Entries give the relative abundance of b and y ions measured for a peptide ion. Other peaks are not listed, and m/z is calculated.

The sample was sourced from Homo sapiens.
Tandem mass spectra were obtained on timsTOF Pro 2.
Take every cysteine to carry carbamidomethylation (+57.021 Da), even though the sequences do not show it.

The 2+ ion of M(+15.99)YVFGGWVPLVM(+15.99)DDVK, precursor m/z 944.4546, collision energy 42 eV
311.106 24 b2
410.174 64 b3
557.243 38 b4
614.264 39 b5
623.271 29 y5
671.286 100 b6
722.339 26 y6
857.365 68 b7
932.476 30 y8
956.433 47 b8
1031.544 24 y9
1166.570 34 b10
1217.623 38 y10
1274.645 27 y11
1331.666 39 y12

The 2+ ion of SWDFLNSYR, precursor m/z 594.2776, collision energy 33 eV
274.119 65 b2
389.146 100 b3
425.214 48 y3
536.214 27 b4
539.257 42 y4
649.298 37 b5
652.341 49 y5
799.410 30 y6
914.437 84 y7

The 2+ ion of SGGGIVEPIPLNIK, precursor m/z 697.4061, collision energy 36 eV
202.082 22 b3
259.104 29 b4
372.188 81 b5
374.240 13 y3
471.256 39 b6
487.324 10 y4
584.377 100 y5
600.299 32 b7
697.352 32 b8
794.513 64 y7
810.436 9 b9
923.556 41 y8
1020.572 17 b11
1022.624 31 y9
1135.708 13 y10
1192.730 15 y11

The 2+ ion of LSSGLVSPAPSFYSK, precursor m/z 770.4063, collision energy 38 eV
345.177 59 b4
397.208 60 y3
458.261 65 b5
557.329 90 b6
631.309 66 y5
644.361 86 b7
728.361 100 y6
799.398 44 y7
812.451 87 b9
896.451 64 y8
983.483 85 y9
996.536 48 b11
1082.552 55 y10
1195.636 19 y11
1252.657 56 y12

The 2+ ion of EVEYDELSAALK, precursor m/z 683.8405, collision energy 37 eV
229.118 72 b2
260.197 61 y2
358.161 53 b3
489.303 100 y5
602.387 9 y6
731.430 43 y7
846.457 62 y8
1009.520 63 y9
1138.563 21 y10

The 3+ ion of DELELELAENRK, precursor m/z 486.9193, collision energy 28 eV
245.077 100 b2
358.161 69 b3
417.257 68 y3
487.203 50 b4
617.337 69 y5
672.362 70 y11(2+)
729.330 30 b6
842.414 41 b7
859.463 28 y7

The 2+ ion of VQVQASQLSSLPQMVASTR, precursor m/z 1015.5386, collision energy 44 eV
276.167 18 y2
327.203 40 b3
363.199 38 y3
434.236 77 y4
526.298 35 b5
533.304 27 y5
613.330 51 b6
664.345 12 y6
741.389 100 b7
854.473 11 b8
889.456 39 y8
941.505 21 b9
1002.540 32 y9
1089.572 10 y10
1141.621 35 b11
1176.604 37 y11
1289.688 27 y12

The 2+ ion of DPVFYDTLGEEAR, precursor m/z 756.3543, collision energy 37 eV
213.087 54 b2
246.156 45 y2
312.155 88 b3
375.199 54 y3
459.224 84 b4
504.241 73 y4
561.263 52 y5
622.287 40 b5
674.347 100 y6
737.314 28 b6
775.394 58 y7
838.362 9 b7
890.421 66 y8
1053.485 28 y9
1200.553 49 y10
1299.622 35 y11
1396.674 15 y12

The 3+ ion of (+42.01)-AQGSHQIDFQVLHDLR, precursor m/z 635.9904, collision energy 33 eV
242.114 38 b2
288.203 52 y2
299.135 50 b3
386.167 5 b4
403.230 79 y3
440.754 70 y7(2+)
514.288 65 y8(2+)
523.226 49 b5
540.289 99 y4
571.801 92 y9(2+)
651.285 69 b6
653.373 100 y5
692.373 40 y11(2+)
752.371 5 b13(2+)
752.441 50 y6
764.369 39 b7
804.418 92 y13(2+)
809.884 45 b14(2+)
832.929 39 y14(2+)
866.426 24 b15(2+)
879.396 76 b8
880.500 51 y7
1026.464 75 b9
1027.568 47 y8
1142.595 25 y9
1154.522 25 b10
1253.591 29 b11